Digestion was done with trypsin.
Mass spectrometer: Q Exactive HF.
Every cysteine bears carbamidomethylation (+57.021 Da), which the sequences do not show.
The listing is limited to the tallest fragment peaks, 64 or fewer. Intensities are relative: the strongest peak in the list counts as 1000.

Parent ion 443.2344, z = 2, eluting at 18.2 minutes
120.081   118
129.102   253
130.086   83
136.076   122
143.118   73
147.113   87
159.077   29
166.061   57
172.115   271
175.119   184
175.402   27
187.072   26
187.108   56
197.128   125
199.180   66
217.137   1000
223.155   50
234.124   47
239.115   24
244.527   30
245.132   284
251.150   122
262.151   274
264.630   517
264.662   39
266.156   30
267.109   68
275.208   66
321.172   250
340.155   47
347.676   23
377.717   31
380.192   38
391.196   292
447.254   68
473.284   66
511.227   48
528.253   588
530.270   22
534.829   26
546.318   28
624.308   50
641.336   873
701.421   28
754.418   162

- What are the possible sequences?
  MIIHESR
P(correct): 0.99

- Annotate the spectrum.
  217.14 = a2, 641.34 = y5, 528.25 = y4, 264.63 = y4 2+, 391.20 = y3, 245.13 = b2, 262.15 = y2, 321.17 = y5 2+, 175.12 = y1, 754.42 = y6, 251.15 = IH internal, 267.11 = HE internal, 223.16 = IH-CO internal, 511.23 = y4-NH3, 380.19 = IHE internal, 377.72 = y6 2+, 239.12 = HE-CO internal

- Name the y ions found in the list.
  y1, y2, y3, y4, y5 and y6.

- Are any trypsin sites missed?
  Missed cleavages: none.

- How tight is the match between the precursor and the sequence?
  Taking 443.2342 as the calculated m/z, the error equals +0.5 ppm.

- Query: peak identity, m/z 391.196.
  The m/z 391.196 peak is y3, meaning the last 3 residues (ESR), charge 1+.